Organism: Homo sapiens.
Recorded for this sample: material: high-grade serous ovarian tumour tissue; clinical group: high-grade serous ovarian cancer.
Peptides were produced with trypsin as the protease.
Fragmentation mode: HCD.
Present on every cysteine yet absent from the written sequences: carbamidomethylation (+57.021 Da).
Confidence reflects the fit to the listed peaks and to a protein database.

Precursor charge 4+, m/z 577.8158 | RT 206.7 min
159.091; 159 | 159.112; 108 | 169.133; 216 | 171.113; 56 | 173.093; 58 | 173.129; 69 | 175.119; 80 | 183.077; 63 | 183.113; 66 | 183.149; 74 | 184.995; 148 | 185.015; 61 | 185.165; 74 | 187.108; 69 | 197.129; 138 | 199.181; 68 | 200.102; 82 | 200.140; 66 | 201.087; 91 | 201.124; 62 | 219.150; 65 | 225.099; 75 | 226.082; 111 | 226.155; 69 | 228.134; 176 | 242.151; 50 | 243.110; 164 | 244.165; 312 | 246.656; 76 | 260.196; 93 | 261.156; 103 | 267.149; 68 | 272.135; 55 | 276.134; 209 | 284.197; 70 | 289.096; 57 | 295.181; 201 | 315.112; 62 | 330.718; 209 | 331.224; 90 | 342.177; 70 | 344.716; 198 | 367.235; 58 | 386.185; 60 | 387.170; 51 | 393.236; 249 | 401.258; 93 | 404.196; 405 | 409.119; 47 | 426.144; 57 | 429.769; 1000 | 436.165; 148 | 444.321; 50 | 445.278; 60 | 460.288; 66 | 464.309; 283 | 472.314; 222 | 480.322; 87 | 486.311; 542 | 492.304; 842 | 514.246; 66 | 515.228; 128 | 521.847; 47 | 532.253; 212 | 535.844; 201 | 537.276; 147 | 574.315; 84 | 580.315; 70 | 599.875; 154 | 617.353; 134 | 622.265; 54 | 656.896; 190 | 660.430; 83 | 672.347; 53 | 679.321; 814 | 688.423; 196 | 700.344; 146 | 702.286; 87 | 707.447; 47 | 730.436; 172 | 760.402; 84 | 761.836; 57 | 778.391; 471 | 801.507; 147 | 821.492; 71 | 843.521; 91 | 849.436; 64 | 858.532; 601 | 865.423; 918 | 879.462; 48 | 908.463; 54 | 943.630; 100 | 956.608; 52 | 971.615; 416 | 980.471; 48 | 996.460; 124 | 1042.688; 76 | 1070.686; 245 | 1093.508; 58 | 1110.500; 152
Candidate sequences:
1. RVHVPVLGLVQNMSVFQCPK - 0.99
Mods: only the fixed ones | Monoisotopic mass: 2307.2344 Da | Intensity explained: 71% | Cleavages seen: 16 of 19 | Species: Homo sapiens
Peak assignments:
internal-SV-CO: 159.112
internal-VP-CO: 169.133
internal-LG: 171.113
internal-SV: 187.108
internal-VP: 197.129
internal-VQ-CO: 200.140
y2-H2O+: 226.155
internal-VQ: 228.134
internal-QN: 243.110
y2+: 244.165
b4++: 246.656
internal-FQ: 276.134
internal-LGL: 284.197
internal-QC: 289.096
b5++: 295.181
internal-VQN: 342.177
b6++: 344.716
internal-PVLG: 367.235
y3-H2O+: 386.185
y3-NH3+: 387.170
b3+: 393.236
b7++: 401.258
y3+: 404.196
b8++: 429.769
internal-FQC: 436.165
a4+: 464.309
b9++: 486.311
b4+: 492.304
y4-H2O+: 514.246
y4-NH3+: 515.228
y4+: 532.253
b10++: 535.844
b11++: 599.875
b12++: 656.896
a6+: 660.430
y5+: 679.321
b6+: 688.423
y6+: 778.391
b7+: 801.507
b8+: 858.532
y7+: 865.423
b9+: 971.615
y8+: 996.460
a10+: 1042.688
b10+: 1070.686
y9+: 1110.500